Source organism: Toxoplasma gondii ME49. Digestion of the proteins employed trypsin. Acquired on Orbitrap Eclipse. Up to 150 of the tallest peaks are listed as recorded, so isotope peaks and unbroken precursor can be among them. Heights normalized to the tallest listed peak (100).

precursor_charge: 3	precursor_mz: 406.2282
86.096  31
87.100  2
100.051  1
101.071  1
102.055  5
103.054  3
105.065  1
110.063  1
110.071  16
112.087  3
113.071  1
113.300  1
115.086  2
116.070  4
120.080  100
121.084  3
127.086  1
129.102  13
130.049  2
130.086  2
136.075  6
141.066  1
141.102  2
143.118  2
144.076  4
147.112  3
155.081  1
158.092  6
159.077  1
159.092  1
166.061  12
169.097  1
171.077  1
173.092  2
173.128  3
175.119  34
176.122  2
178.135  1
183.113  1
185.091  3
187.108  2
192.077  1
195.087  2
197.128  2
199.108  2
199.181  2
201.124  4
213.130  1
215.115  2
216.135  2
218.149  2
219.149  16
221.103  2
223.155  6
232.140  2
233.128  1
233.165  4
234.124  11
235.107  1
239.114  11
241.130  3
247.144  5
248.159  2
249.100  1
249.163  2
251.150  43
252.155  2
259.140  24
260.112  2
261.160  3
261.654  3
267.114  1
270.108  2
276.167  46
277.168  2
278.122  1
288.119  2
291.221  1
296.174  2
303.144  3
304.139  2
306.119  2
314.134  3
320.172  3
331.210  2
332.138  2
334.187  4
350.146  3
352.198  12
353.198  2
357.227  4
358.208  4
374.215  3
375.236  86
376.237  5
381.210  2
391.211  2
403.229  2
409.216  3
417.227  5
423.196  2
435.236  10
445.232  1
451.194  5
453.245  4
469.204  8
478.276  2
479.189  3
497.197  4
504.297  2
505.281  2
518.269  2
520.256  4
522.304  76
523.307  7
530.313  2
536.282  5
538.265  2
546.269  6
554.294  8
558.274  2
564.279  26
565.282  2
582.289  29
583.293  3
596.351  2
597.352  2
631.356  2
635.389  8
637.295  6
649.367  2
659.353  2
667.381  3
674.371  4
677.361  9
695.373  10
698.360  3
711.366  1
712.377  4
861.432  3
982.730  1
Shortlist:
1) IHTTELFVTR: 0.99
PTMs: none
Molecular formula: C55H89N15O16
Error: +1.3 ppm
Bonds covered: 8 of 9
Protein match: Apicoplast triosephosphate translocator APT1 (APT1, S8F1G8)
Observed mass: 1215.663 Da
Order taken from the database: I1-H2
Fragment matches:
y1: 175.12
y2: 276.17
y3: 375.24
y4: 522.30
y4++: 261.65
y5: 635.39
b2: 251.15
b3: 352.20
b4: 453.25
b5: 582.29
b6: 695.37
y1-NH3: 158.09
y2-NH3: 259.14
y3-H2O: 357.23
y3-NH3: 358.21
y4-H2O: 504.30
y4-NH3: 505.28
b3-H2O: 334.19
b4-H2O: 435.24
b5-H2O: 564.28
b6-H2O: 677.36
a2: 223.16
a5: 554.29
a6: 667.38
internal VT-CO: 173.13
internal VT-H2O: 183.11
internal VT: 201.12
internal FV-CO: 219.15
internal HT-H2O: 221.10
internal LF-CO: 233.17
internal HT: 239.11
internal FV: 247.14
internal LF: 261.16
internal TTEL: 445.23
internal HTTE: 469.20
immonium L/I: 86.10
immonium E: 102.06
immonium H: 110.07
immonium R-NH3: 112.09
immonium F: 120.08
immonium L/I M+1: 87.10
immonium F M+1: 121.08
y1 M+1: 176.12
b2 M+1: 252.16
y2 M+1: 277.17
b3 M+1: 353.20
y3 M+1: 376.24
y4 M+1: 523.31
b5-H2O M+1: 565.28
b5 M+1: 583.29